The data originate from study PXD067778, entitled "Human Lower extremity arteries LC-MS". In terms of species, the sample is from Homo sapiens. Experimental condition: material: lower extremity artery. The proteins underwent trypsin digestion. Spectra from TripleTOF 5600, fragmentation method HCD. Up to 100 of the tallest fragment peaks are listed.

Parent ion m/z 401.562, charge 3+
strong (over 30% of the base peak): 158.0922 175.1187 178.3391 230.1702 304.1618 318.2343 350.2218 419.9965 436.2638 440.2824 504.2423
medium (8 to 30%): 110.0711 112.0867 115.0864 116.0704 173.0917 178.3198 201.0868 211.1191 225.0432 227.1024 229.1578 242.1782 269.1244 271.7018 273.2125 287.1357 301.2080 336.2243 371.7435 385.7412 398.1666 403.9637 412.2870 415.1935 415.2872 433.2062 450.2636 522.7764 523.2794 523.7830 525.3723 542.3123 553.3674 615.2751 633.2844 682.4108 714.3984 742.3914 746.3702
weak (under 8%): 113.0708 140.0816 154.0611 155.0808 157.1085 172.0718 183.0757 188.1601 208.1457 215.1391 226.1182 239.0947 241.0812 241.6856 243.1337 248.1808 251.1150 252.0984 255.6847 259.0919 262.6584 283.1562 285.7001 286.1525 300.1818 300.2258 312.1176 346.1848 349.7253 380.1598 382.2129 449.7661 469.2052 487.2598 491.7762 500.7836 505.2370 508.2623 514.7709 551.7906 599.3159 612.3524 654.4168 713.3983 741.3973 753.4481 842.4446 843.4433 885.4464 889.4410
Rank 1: (tmt)-ARLEAEER
Match probability: 0.99
Modified residues: a TMT 6/10/11-plex tag on the N-terminus
Elemental formula: C47[13C]4H88N15[15N]O17
Matched intensity: 50%
Cleavages seen: 7 of 7
Order not fixed by the main ion series: none
Peak identities:
* 175.1187 = y1 +R
* 304.1618 = y2 +E
* 433.2062 = y3 +E
* 504.2423 = y4 +A
* 633.2844 = y5 +E
* 746.3702 = y6 +L
* 301.2080 = b1 +(tmt)-A
* 229.1578 = b2(2+) +R
* 285.7001 = b3(2+) +L
* 350.2218 = b4(2+) +E
* 385.7412 = b5(2+) +A
* 450.2636 = b6(2+) +E
* 157.1085 = y1-18
* 158.0922 = y1-17
* 286.1525 = y2-18
* 287.1357 = y2-17
* 415.1935 = y3-18
* 615.2751 = y5-18
* 885.4464 = y7-17
* 440.2824 = b2-17
* 553.3674 = b3-17
* 682.4108 = b4-17
* 753.4481 = b5-17
* 273.2125 = a1
* 173.0917 = EA-28 internal
* 183.0757 = EA-18 internal
* 201.0868 = EA internal
* 215.1391 = LE-28 internal
* 241.0812 = EE-18 internal
* 243.1337 = LE internal
* 259.0919 = EE internal
* 112.0867 = immonium R-17
* 230.1702 = tag ion